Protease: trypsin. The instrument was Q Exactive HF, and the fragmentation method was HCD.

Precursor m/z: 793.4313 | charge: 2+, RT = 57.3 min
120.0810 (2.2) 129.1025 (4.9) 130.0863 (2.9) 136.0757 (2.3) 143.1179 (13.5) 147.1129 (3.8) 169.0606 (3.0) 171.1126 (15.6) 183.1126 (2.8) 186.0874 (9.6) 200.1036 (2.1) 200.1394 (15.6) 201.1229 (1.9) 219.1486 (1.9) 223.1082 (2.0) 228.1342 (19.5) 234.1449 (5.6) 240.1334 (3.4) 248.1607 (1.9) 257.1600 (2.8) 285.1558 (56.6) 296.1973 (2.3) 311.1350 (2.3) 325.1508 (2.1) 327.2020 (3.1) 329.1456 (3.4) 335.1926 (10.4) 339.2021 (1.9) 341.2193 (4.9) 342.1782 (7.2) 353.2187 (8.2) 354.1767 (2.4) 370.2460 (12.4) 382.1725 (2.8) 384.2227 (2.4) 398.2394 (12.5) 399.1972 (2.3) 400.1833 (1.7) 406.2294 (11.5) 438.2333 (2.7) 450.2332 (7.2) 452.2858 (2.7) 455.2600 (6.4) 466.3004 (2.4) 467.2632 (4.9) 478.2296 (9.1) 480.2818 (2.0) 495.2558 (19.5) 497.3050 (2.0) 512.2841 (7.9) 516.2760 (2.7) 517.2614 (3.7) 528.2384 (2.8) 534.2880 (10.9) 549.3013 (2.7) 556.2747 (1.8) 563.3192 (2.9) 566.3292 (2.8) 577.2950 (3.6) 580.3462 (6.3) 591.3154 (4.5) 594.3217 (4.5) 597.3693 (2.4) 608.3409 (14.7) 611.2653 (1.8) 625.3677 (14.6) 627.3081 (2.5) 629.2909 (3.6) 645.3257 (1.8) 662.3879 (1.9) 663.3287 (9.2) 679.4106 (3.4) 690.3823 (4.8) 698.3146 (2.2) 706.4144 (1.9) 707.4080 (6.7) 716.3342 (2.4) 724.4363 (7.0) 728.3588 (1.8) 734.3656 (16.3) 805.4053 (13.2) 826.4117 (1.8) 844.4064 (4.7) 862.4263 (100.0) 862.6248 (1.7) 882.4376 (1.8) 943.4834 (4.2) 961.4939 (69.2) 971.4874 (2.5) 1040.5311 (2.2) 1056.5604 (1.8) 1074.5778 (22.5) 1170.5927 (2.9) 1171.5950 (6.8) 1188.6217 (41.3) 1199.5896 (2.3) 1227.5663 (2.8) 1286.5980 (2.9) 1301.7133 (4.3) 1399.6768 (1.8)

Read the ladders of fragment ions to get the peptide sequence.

The precursor at m/z 793.4313 with charge 2+ has a neutral mass of 1584.848 Da.

y ions read from the C-terminal end; the starting point is water plus a proton (19.018):
y1 147.1129: +128.0951 = K
y2 234.1449: +87.0320 = S
y3 335.1926: +101.0477 = T
y4 406.2294: +71.0368 = A
y5 534.2880: +128.0586 = Q
y6 663.3287: +129.0407 = E
y7 734.3656: +71.0369 = A
y8 805.4053: +71.0397 = A
y9 862.4263: +57.0210 = G
y10 961.4939: +99.0676 = V
y11 1074.5778: +113.0839 = L/I
y12 1188.6217: +114.0439 = N
y13 1301.7133: +113.0916 = L/I
Subtracting the last y ion from MH+: 284.14 = possibly F + H, or Q + R

b ladder from the N-terminus, baseline proton = 1.007:
b2 171.1126: +170.1053 = possibly A + V, or G + L/I
b3 285.1558: +114.0432 = N
b4 398.2394: +113.0836 = L/I
b5 512.2841: +114.0447 = N
b6 625.3677: +113.0836 = L/I
b7 724.4363: +99.0686 = V

These singly charged ions give only part of the sequence: <170.1053>NLNLVGAAEQATSK. L is written for L/I.

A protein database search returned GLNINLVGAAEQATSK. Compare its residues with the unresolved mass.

170.1053 Da is GL, whose residues add up to 170.106.
Peptide mass: 1584.847 Da (calculated).

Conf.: firm
Ion assignments: 862.43: y9 | 961.49: y10 | 285.16: b3 | 1188.62: y12 | 1074.58: y11 | 495.26: b5-NH3 | 228.13: int LN | 734.37: y7 | 200.14: int LN-CO | 171.11: b2 | 608.34: b6-NH3 | 625.37: b6 | 143.12: a2 | 805.41: y8 | 398.24: b4 | 370.25: a4 | 406.23: y4 | 534.29: y5 | 335.19: y3 | 663.33: y6 | 512.28: b5 | 342.18: int NIN | 724.44: b7 | 1171.60: y12-NH3 | 707.41: b7-NH3 | 455.26: int LNIN | 234.14: y2 | 129.10: y1-H2O | 341.22: int LNI | 1301.71: y13 | 943.48: y10-H2O | 147.11: y1 | 517.26: y5-NH3 | 329.15: int AEQ | 327.20: int NLV | 130.09: y1-NH3 | 257.16: a3 | 516.28: y5-H2O | 384.22: int NLVG | 597.37: a6 | 311.14: int AEQ-H2O | 200.10: int QA | 1056.56: y11-H2O | 645.33: y6-H2O | 400.18: int AAEQ